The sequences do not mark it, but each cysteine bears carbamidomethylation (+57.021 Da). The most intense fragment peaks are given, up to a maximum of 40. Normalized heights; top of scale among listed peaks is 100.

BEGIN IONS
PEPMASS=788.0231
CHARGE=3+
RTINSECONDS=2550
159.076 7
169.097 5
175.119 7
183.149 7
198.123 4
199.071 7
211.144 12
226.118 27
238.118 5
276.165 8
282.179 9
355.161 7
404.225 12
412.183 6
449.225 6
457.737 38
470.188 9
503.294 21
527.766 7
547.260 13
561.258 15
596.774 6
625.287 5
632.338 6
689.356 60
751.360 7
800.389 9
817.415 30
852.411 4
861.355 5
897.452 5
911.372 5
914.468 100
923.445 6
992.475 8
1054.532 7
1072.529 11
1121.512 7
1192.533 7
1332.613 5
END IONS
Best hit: LPAPQEDTAS[+79.9663]EAGTPQGEVQTR
Match confidence: 95%
Modified residues: phosphorylation on S10; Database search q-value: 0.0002; Neutral mass: 2361.047 Da
Peak annotations: 175.119 [y1] | 276.165 [y2] | 404.225 [y3] | 503.294 [y4] | 632.338 [y5] | 689.356 [y6] | 817.415 [y7] | 914.468 [y8] | 457.737 [y8(2+)] | 1072.529 [y10] | 211.144 [b2] | 282.179 [b3] | 751.360 [b7] | 852.411 [b8] | 923.445 [b9] | 800.389 [y7-NH3] | 449.225 [y8-NH3(2+)] | 1054.532 [y10-H2O] | 527.766 [y10-H2O(2+)] | 992.475 [b10-H3PO4] | 1121.512 [b11-H3PO4] | 183.149 [a2] | 159.076 [int GT] | 169.097 [int PA] | 198.123 [int PQ-CO] | 226.118 [int PQ] | 355.161 [int PQE] | 412.183 [int PQGE] | 470.188 [int PQED]

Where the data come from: Sampled organism(s): Mus musculus. Sample details: extract: phosphopeptides (titanium dioxide enrichment). Digestion enzyme: trypsin. Instrument: Q Exactive.